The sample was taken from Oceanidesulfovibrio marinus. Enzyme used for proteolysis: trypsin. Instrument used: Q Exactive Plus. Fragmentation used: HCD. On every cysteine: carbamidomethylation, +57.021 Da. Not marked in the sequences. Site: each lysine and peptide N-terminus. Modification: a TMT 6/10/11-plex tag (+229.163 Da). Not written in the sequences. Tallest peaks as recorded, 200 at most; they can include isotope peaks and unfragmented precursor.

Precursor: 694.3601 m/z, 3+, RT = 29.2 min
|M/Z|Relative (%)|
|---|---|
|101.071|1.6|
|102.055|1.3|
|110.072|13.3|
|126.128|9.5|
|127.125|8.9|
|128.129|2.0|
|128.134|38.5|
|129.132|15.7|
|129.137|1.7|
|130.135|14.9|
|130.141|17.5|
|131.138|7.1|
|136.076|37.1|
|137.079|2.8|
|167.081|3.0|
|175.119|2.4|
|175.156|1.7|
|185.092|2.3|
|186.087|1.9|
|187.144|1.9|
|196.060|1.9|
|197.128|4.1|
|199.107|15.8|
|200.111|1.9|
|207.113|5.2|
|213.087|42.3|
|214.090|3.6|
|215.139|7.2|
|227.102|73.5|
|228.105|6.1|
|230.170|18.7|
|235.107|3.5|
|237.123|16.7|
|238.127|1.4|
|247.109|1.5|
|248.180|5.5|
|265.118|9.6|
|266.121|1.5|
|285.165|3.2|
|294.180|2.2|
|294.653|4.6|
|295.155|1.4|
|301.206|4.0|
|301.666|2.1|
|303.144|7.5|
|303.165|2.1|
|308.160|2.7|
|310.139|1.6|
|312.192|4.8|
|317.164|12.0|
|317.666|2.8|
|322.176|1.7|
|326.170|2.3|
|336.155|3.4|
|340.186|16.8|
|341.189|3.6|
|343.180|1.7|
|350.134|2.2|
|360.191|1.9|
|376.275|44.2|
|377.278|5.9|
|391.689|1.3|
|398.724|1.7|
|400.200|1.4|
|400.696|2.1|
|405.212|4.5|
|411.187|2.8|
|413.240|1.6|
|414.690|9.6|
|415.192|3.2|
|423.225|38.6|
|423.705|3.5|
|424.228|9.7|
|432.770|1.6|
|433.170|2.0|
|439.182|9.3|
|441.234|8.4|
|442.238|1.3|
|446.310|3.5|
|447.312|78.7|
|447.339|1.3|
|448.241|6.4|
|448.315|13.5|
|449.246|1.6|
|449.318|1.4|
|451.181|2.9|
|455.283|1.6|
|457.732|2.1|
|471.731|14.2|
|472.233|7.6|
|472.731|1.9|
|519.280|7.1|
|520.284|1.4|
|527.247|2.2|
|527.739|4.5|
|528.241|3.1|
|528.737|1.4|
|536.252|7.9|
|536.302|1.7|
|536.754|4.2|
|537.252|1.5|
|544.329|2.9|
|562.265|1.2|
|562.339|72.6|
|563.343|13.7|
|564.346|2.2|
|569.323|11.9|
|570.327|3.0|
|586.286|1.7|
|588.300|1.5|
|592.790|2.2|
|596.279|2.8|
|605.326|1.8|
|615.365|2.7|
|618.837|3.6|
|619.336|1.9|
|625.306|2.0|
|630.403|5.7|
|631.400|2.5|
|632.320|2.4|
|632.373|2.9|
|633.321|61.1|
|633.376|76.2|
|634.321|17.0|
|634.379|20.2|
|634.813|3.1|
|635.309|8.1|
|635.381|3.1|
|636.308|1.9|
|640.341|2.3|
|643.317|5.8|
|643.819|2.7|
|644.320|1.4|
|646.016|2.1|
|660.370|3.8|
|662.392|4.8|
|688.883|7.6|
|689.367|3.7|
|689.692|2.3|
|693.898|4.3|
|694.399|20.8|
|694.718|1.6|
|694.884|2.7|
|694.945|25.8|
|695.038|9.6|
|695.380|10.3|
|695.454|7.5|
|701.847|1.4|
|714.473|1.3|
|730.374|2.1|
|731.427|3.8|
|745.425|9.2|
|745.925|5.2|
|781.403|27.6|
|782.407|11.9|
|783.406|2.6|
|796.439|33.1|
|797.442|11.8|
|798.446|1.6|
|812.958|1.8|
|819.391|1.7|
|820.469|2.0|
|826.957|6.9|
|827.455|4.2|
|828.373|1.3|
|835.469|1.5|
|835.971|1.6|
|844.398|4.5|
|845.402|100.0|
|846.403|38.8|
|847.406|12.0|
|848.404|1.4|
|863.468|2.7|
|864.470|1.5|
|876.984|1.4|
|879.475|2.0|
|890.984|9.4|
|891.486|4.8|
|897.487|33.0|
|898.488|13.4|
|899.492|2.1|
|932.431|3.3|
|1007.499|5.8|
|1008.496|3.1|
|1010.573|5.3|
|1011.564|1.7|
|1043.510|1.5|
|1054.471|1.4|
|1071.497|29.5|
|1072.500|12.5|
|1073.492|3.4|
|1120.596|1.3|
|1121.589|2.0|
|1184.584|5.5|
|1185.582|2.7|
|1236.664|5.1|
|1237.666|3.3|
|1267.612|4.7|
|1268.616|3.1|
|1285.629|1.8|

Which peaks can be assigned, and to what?
  376.275 y1
  447.312 y2
  562.339 y3
  633.376 y4
  796.439 y5
  398.724 y5++
  897.487 y6
  1010.573 y7
  1236.664 y9
  618.837 y9++
  301.206 b1
  448.241 b2
  519.280 b3
  633.321 b4
  730.374 b5
  845.402 b6
  1071.497 b8
  1184.584 b9
  1285.629 b10
  544.329 y3-H2O
  615.365 y4-H2O
  879.475 y6-H2O
  455.283 b3-CH4SO
  569.323 b4-CH4SO
  781.403 b6-CH4SO
  828.373 b6-NH3
  1007.499 b8-CH4SO
  1054.471 b8-NH3
  1267.612 b10-H2O
  605.326 a4
  185.092 int PD-CO
  186.087 int AN
  187.144 int IT-CO
  197.128 int IT-H2O
  199.107 int PE-CO
  207.113 int YA-CO
  213.087 int PD
  215.139 int IT
  227.102 int PE
  235.107 int YA
  237.123 int TY-CO
  247.109 int TY-H2O
  265.118 int TY
  310.139 int PDP
  322.176 int PEI-H2O
  336.155 int TYA
  340.186 int PEI
  350.134 int YAD
  439.182 int PDPE
  441.234 int PEIT
  451.181 int TYAD
  102.055 immonium E
  136.076 immonium Y
  230.170 intact tag
  126.128 reporter ion
  127.125 reporter ion
  128.129 reporter ion
  128.134 reporter ion
  129.132 reporter ion
  129.137 reporter ion
  130.135 reporter ion
  130.141 reporter ion
  131.138 reporter ion
  137.079 immonium Y isotope
  200.111 int PE-CO isotope
  214.090 int PD isotope
  228.105 int PE isotope
  238.127 int TY-CO isotope
  266.121 int TY isotope
  341.189 int PEI isotope
  377.278 y1 isotope
  442.238 int PEIT isotope
  448.315 y2 isotope
  449.246 b2 isotope
  449.318 y2 2nd isotope
  520.284 b3 isotope
  563.343 y3 isotope
  564.346 y3 2nd isotope
  570.327 b4-CH4SO isotope
  619.336 y9++ isotope
  634.321 b4 isotope
  634.379 y4 isotope
  635.381 y4 2nd isotope
  782.407 b6-CH4SO isotope
  783.406 b6-CH4SO 2nd isotope
  797.442 y5 isotope
  798.446 y5 2nd isotope
  846.403 b6 isotope
  847.406 b6 2nd isotope
  848.404 b6 3rd isotope
  898.488 y6 isotope
  899.492 y6 2nd isotope
  1008.496 b8-CH4SO isotope
  1072.500 b8 isotope
  1185.582 b9 isotope
  1237.666 y9 isotope
  1268.616 b10-H2O isotope

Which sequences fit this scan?
AM(ox)ANPDPEITYADAK [99%]

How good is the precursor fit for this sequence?
Taking 694.3590 as the calculated m/z, the error equals +1.5 ppm.